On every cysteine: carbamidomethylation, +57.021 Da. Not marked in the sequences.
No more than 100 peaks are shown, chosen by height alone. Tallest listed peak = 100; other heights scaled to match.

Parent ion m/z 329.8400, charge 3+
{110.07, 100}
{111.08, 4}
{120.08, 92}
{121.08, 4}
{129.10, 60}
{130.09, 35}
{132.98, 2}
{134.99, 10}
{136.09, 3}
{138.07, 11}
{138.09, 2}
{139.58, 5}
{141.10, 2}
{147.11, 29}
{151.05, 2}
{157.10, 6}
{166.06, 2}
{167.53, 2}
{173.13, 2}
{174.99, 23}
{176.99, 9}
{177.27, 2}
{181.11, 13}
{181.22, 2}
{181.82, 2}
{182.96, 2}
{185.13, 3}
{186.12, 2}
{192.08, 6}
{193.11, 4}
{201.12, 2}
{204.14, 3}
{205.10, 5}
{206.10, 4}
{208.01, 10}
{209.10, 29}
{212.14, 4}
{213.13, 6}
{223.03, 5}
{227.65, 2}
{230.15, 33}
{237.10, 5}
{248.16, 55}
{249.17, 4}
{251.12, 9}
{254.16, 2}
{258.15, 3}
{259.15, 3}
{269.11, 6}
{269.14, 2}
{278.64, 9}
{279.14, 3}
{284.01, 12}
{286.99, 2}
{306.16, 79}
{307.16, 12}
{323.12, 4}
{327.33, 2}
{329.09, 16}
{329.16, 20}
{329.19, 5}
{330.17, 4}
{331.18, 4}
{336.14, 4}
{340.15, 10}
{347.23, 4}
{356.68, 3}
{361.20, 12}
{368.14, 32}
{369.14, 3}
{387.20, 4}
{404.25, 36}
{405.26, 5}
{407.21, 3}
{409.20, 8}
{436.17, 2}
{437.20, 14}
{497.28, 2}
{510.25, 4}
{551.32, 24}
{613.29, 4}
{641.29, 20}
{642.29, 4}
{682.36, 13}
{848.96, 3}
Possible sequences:
* PAHMFGVTK (90%)
Modified residues: none | Calculated mass: 986.5008 Da | Mass error: -2.6 ppm | Backbone bonds with an ion: 6 of 8 | Protein match: Protein ecdysoneless homolog (ECD, O95905) | Residues: 72-80 | Protein's organism: Homo sapiens | Precursor neutral mass: 986.498 Da | Order taken from the database: P1-H3
Peak identities: [(110.07, "imm H"), (111.08, "imm H 13C"), (120.08, "imm F"), (121.08, "imm F 13C"), (129.10, "y1-H2O"), (130.09, "y1-NH3"), (141.10, "a2"), (147.11, "y1"), (157.10, "internal GV"), (173.13, "internal VT-CO"), (181.11, "internal AH-CO"), (201.12, "internal VT"), (205.10, "internal FG"), (209.10, "internal AH"), (230.15, "y2-H2O"), (248.16, "y2"), (249.17, "y2 13C"), (258.15, "internal GVT"), (269.11, "internal HM"), (306.16, "b3"), (336.14, "internal MFG"), (340.15, "internal AHM"), (347.23, "y3"), (404.25, "y4"), (405.26, "y4 13C"), (409.20, "a4"), (437.20, "b4"), (551.32, "y5"), (613.29, "a6"), (641.29, "b6"), (642.29, "b6 13C"), (682.36, "y6")]

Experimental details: Derived from Homo sapiens. Fragmented using HCD.